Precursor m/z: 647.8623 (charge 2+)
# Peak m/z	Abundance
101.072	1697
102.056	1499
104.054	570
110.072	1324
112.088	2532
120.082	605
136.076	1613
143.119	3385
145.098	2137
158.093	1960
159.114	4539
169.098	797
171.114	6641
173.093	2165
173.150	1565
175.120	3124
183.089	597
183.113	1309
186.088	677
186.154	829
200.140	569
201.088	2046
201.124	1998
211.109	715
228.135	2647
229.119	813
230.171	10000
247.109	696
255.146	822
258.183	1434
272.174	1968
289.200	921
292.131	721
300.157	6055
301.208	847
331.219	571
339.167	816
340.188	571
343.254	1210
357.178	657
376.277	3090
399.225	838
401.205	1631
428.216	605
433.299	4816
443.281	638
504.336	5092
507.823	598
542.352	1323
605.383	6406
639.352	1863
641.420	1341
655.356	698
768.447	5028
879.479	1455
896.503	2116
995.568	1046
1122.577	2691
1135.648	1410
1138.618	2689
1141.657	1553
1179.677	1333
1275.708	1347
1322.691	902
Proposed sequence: VAEVQYTAGK(tmt)
Confidence: 0.99
Modifications: a TMT 6/10/11-plex tag on K10
Molecular formula: C55[13C]4H96N13[15N]O18
Monoisotopic mass: 1293.7132 Da
Precursor error: -2.4 ppm
Explained intensity: 51%
Cleavages seen: 8 of 9
Protein: Phasin (PHA-granule associated protein) (phaP4, Q0JZM1)
Organism: Cupriavidus necator
Observed mass: 1293.710 Da
Peak identities: imm Q (101.072) | imm E (102.056) | imm Y (136.076) | a2+ (143.119) | b2+ (171.114) | tag ion (230.171) | b3+ (300.157) | EVQ-H2O internal (339.167) | EVQ internal (357.178) | y1+ (376.277) | b4+ (399.225) | AEVQ internal (428.216) | y2+ (433.299) | y3+ (504.336) | y4+ (605.383) | precursor-NH3++ (639.352) | y5+ (768.447) | y6-NH3+ (879.479) | y6+ (896.503) | y7+ (995.568)

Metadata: The sample was prepared from Cupriavidus necator H16. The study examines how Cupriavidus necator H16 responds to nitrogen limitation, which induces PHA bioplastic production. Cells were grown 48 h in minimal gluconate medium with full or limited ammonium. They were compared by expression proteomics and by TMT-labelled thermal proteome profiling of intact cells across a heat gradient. Sample details: strain: H16; material: cells. Proteolysis was carried out with trypsin. Measured on Q Exactive. Peaks come from MaxQuant's processed lists, in which most multiply charged fragments are given as 1+.